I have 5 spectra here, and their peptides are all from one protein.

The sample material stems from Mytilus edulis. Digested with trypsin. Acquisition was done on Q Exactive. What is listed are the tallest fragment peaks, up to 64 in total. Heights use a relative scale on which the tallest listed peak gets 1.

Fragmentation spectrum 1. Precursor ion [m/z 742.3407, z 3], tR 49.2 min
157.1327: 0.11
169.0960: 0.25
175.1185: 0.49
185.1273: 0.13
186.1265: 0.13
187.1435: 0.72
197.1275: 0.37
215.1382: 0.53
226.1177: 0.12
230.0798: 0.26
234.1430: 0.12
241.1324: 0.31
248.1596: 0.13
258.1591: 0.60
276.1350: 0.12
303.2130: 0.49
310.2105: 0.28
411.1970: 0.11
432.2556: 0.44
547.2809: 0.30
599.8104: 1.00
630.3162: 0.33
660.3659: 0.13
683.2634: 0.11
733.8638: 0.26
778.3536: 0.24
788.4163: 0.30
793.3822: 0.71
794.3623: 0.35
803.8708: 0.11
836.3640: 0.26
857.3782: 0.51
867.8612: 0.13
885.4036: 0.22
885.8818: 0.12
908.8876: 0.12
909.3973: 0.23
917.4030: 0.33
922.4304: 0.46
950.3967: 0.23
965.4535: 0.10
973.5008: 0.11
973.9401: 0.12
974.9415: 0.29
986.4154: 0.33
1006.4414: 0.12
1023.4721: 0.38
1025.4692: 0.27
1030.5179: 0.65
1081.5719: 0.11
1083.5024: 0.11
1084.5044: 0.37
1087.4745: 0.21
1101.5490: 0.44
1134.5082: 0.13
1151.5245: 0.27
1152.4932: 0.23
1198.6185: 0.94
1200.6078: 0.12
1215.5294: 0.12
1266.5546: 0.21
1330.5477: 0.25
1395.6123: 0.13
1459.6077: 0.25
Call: ITLYM[Oxidation]KEDQTEYM[Oxidation]DEKR
Est. probability: 99%
Close rivals: nothing close
Fragment matches:
* 175.1185 = y(1)
* 187.1435 = a(2)
* 197.1275 = b(2)-H2O
* 215.1382 = b(2)
* 303.2130 = y(2)
* 310.2105 = b(3)-H2O
* 432.2556 = y(3)
* 547.2809 = y(4)
* 630.3162 = y(5)-CH4SO
* 793.3822 = y(6)-CH4SO
* 857.3782 = y(6)
* 867.8612 = y(13)++
* 986.4154 = y(7)
* 1023.4721 = y(8)-CH4SO
* 1087.4745 = y(8)
* 1151.5245 = y(9)-CH4SO
* 1215.5294 = y(9)
* 1266.5546 = y(10)-CH4SO
* 1330.5477 = y(10)
* 1459.6077 = y(11)

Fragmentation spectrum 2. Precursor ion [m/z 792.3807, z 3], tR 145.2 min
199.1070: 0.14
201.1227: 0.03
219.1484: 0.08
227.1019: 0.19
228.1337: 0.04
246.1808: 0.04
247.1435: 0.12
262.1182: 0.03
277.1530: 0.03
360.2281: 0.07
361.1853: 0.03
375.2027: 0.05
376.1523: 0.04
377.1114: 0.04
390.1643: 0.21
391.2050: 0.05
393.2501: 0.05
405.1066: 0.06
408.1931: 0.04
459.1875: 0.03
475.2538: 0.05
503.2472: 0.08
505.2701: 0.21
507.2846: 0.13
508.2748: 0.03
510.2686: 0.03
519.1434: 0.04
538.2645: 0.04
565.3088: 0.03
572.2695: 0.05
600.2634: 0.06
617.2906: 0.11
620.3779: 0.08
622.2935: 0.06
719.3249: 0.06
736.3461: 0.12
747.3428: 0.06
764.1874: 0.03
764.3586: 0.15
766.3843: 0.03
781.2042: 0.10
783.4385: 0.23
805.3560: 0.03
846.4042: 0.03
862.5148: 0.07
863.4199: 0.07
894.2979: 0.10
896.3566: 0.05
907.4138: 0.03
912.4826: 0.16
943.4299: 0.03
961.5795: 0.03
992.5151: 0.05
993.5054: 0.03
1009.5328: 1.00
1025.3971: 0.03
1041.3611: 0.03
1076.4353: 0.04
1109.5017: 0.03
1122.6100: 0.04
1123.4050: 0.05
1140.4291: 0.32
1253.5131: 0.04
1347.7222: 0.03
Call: VFIM[Oxidation]DNC[Carbamidomethyl]EDLIPEYLNFVK
Est. probability: 99%
Close rivals: nothing close
Fragment matches:
* 199.1070 = int PE-CO
* 219.1484 = a(2)
* 227.1019 = int PE
* 228.1337 = int LN
* 246.1808 = y(2)
* 247.1435 = b(2)
* 262.1182 = int NF
* 277.1530 = int YL
* 360.2281 = b(3)
* 361.1853 = int NFV
* 375.2027 = int LNF
* 376.1523 = int IM[Oxidation]D
* 377.1114 = int M[Oxidation]DN
* 390.1643 = int PEY
* 393.2501 = y(3)
* 405.1066 = int C[Carbamidomethyl]ED
* 408.1931 = int FIM[Oxidation]
* 503.2472 = int IPEY
* 505.2701 = y(8)++
* 507.2846 = y(4)
* 538.2645 = int YLNF
* 617.2906 = int PEYLN
* 620.3779 = y(5)
* 622.2935 = b(5)
* 764.3586 = int PEYLNF
* 783.4385 = y(6)
* 896.3566 = b(7)
* 912.4826 = y(7)
* 992.5151 = y(8)-NH3
* 1009.5328 = y(8)
* 1025.3971 = b(8)
* 1076.4353 = b(9)-CH4SO
* 1122.6100 = y(9)
* 1123.4050 = b(9)-NH3
* 1140.4291 = b(9)
* 1253.5131 = b(10)
Probably co-isolated: QGQYVPM[Oxidation]PIEEQVAIIYAGVR (3+, m/z 793.08): y(5) 565.3088, y(8) 862.5148, y(9) 961.5795, y(12) 1347.7222

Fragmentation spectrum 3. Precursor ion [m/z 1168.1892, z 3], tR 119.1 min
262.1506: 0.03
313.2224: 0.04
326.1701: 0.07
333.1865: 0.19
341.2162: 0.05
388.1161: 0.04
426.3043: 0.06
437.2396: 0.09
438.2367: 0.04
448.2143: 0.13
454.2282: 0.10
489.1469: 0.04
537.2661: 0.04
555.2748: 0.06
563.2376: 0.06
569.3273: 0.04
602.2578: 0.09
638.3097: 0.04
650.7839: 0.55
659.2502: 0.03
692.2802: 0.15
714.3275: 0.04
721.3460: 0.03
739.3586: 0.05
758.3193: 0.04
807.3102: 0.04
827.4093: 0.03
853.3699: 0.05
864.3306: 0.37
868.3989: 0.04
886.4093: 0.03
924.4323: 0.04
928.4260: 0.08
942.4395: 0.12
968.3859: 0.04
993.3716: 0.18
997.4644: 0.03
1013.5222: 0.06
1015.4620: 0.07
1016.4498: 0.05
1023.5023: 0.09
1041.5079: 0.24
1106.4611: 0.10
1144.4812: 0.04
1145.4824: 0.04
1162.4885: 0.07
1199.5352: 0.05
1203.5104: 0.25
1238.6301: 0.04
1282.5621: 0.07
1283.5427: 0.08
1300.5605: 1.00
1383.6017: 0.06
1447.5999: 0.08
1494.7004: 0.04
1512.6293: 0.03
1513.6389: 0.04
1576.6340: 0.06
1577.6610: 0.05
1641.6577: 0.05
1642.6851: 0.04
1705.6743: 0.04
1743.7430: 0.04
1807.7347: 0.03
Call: LGLGIDEEDVPVEQTTTEEM[Oxidation]PPLEGDEDDASR
Est. probability: 99%
Close rivals: nothing close
Fragment matches:
* 262.1506 = y(2)
* 313.2224 = a(4)
* 326.1701 = int PVE
* 333.1865 = y(3)
* 341.2162 = b(4)
* 437.2396 = int PPLE
* 448.2143 = y(4)
* 454.2282 = int PVEQ
* 489.1469 = int DEED
* 555.2748 = int PVEQT
* 563.2376 = y(5)
* 569.3273 = b(6)
* 602.2578 = y(11)++
* 650.7839 = y(12)++
* 692.2802 = y(6)
* 807.3102 = y(7)
* 827.4093 = b(8)
* 864.3306 = y(8)
* 924.4323 = b(9)-H2O
* 942.4395 = b(9)
* 993.3716 = y(9)
* 1023.5023 = b(10)-H2O
* 1041.5079 = b(10)
* 1106.4611 = y(10)
* 1203.5104 = y(11)
* 1282.5621 = y(12)-H2O
* 1283.5427 = y(12)-NH3
* 1300.5605 = y(12)
* 1383.6017 = y(13)-CH4SO
* 1447.5999 = y(13)
* 1576.6340 = y(14)
* 1705.6743 = y(15)

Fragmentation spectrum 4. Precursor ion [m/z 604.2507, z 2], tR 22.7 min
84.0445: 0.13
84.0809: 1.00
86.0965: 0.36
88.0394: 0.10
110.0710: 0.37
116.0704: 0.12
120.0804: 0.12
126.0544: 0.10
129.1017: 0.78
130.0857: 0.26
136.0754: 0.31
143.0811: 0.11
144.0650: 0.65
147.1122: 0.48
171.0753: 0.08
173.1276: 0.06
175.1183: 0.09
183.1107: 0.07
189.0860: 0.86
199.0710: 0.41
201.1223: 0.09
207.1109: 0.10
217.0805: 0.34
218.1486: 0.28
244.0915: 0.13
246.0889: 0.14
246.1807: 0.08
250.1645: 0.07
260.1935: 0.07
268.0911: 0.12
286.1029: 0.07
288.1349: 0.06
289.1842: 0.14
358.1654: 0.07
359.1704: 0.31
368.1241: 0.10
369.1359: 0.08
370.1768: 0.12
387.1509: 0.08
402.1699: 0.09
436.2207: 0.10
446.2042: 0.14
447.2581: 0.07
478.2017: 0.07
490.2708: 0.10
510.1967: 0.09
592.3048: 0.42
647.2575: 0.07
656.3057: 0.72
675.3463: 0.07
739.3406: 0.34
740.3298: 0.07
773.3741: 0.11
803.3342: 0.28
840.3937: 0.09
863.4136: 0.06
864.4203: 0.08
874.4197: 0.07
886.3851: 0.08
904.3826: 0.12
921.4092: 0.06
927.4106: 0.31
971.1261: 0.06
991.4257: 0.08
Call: DTSTM[Oxidation]GYM[Oxidation]AAK
Est. probability: 99%
Close rivals: nothing close
Fragment matches:
* 84.0809 = immonium K-NH3
* 88.0394 = a(1)
* 129.1017 = y(1)-H2O
* 130.0857 = y(1)-NH3
* 136.0754 = immonium Y
* 147.1122 = y(1)
* 189.0860 = a(2)
* 199.0710 = b(2)-H2O
* 201.1223 = y(2)-NH3
* 217.0805 = b(2)
* 218.1486 = y(2)
* 286.1029 = b(3)-H2O
* 289.1842 = y(3)
* 368.1241 = int M[Oxidation]GY
* 387.1509 = b(4)-H2O
* 402.1699 = y(7)++
* 436.2207 = y(4)
* 592.3048 = y(6)-CH4SO
* 656.3057 = y(6)
* 739.3406 = y(7)-CH4SO
* 803.3342 = y(7)
* 886.3851 = y(8)-H2O
* 904.3826 = y(8)
* 991.4257 = y(9)

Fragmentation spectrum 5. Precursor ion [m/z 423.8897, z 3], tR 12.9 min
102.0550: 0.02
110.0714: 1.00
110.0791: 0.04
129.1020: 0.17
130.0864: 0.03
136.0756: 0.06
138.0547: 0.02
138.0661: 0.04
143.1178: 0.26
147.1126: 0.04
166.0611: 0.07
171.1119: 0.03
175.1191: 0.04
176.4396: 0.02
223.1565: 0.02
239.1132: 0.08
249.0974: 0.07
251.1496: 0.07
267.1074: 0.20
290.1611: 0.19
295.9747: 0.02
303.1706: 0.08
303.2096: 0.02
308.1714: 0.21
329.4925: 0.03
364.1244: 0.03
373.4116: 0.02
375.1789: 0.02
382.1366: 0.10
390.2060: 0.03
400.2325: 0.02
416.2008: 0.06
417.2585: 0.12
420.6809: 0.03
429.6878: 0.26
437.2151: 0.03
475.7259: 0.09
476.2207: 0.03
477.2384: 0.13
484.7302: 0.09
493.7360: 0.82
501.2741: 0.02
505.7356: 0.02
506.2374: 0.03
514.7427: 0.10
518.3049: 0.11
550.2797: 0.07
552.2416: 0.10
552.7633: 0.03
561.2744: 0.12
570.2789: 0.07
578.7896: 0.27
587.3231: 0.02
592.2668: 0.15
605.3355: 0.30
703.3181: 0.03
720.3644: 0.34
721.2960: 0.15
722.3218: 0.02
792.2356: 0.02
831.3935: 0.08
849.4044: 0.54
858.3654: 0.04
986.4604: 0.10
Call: LGIHEDSTNRK
Est. probability: 99%
Close rivals: nothing close
Fragment matches:
* 102.0550 = immonium E
* 110.0714 = immonium H
* 129.1020 = y(1)-H2O
* 130.0864 = y(1)-NH3
* 143.1178 = a(2)
* 147.1126 = y(1)
* 171.1119 = b(2)
* 223.1565 = int IH-CO
* 239.1132 = int HE-CO
* 249.0974 = int HE-H2O
* 251.1496 = int IH
* 267.1074 = int HE
* 303.1706 = y(5)++
* 303.2096 = y(2)
* 308.1714 = int GIH
* 329.4925 = y(8)+++
* 364.1244 = int HED-H2O
* 382.1366 = int HED
* 400.2325 = y(3)-NH3
* 416.2008 = y(7)-H2O++
* 417.2585 = y(3)
* 437.2151 = int GIHE
* 484.7302 = y(8)-H2O++
* 493.7360 = y(8)++
* 501.2741 = y(4)-NH3
* 518.3049 = y(4)
* 550.2797 = y(9)++
* 570.2789 = y(10)-NH3++
* 578.7896 = y(10)++
* 587.3231 = y(5)-H2O
* 605.3355 = y(5)
* 720.3644 = y(6)
* 831.3935 = y(7)-H2O
* 849.4044 = y(7)
* 986.4604 = y(8)

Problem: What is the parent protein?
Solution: HSP90A (MEDL_57432, A0A8S3UNI6).

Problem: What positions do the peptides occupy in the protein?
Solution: ITLYMKEDQTEYMDEKR (440-456), VFIMDNCEDLIPEYLNFVK (617-635), LGIHEDSTNRK (696-706), DTSTMGYMAAK (870-880), LGLGIDEEDVPVEQTTTEEMPPLEGDEDDASR (943-974).

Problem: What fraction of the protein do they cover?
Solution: The peptides include 90 of the 979 residues of the protein (9%).